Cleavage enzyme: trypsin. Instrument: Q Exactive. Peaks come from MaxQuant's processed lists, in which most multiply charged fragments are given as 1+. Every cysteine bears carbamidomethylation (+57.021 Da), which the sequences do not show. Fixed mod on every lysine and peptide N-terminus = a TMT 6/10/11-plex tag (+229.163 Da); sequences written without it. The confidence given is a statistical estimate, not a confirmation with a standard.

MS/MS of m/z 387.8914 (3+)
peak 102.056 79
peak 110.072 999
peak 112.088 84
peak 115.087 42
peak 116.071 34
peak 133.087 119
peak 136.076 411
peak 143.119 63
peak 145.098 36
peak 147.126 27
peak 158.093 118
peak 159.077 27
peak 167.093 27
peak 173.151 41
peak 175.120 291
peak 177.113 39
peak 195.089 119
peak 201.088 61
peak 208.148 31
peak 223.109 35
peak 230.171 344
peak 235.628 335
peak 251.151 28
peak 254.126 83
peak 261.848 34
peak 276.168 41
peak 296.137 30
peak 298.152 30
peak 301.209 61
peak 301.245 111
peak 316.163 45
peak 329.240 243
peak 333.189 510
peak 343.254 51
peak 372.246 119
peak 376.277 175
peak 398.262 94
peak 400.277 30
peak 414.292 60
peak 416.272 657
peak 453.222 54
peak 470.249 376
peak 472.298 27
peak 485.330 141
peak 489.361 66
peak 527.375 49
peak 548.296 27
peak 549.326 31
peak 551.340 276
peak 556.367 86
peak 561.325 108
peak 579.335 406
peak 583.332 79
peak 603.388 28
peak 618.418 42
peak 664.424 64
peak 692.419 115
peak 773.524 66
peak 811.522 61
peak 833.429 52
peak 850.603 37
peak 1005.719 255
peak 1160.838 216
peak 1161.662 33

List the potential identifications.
{"VSYLHGTR": "99%"}

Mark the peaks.
175.120 = y1 | 276.168 = y2 | 333.189 = y3 | 470.249 = y4 | 235.628 = y4^2 | 583.332 = y5 | 833.429 = y7 | 329.240 = b1 | 416.272 = b2 | 579.335 = b3 | 692.419 = b4 | 158.093 = y1-NH3 | 316.163 = y3-NH3 | 453.222 = y4-NH3 | 398.262 = b2-H2O | 561.325 = b3-H2O | 301.245 = a1 | 551.340 = a3 | 664.424 = a4 | 1161.662 = prec | 159.077 = int. GT | 167.093 = int. HG-CO | 195.089 = int. HG | 251.151 = int. LH | 296.137 = int. HGT | 110.072 = Imm-H | 112.088 = Imm-R-NH3 | 136.076 = Imm-Y | 230.171 = cleaved tag

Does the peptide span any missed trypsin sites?
It has none.